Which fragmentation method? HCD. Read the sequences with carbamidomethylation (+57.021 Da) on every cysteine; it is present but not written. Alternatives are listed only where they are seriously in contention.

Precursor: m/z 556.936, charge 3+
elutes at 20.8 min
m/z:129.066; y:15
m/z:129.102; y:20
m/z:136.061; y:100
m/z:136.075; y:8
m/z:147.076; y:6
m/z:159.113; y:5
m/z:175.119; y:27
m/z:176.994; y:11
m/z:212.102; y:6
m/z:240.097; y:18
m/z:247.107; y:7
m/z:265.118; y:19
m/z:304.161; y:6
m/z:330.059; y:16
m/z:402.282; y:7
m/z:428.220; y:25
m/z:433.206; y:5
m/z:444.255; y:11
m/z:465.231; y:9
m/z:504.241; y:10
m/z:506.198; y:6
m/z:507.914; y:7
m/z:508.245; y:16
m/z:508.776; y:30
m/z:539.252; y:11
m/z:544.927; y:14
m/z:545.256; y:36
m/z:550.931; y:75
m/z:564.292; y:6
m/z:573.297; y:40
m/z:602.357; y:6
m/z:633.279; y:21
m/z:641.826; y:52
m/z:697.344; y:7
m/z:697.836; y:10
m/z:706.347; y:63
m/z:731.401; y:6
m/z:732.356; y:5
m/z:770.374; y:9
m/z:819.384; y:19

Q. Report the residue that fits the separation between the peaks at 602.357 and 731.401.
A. The residue mass of glutamate (E) is 129.043, which matches the gap of 129.044.

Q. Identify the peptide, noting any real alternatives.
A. EQEHEEREAEKVR 99%

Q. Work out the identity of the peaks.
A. 175.119 [y1 +R], 402.282 [y3 +KV], 602.357 [y5 +AE], 731.401 [y6 +E], 444.255 [y7^2 +R], 508.776 [y8^2 +E], 573.297 [y9^2 +E], 641.826 [y10^2 +H], 428.220 [y10^3], 706.347 [y11^2 +E], 770.374 [y12^2 +Q], 564.292 [y9-H2O^2], 697.344 [y11-H2O^2], 697.836 [y11-NH3^2], 240.097 [b2-H2O], 506.198 [b4-H2O], 550.931 [prec-H2O^3]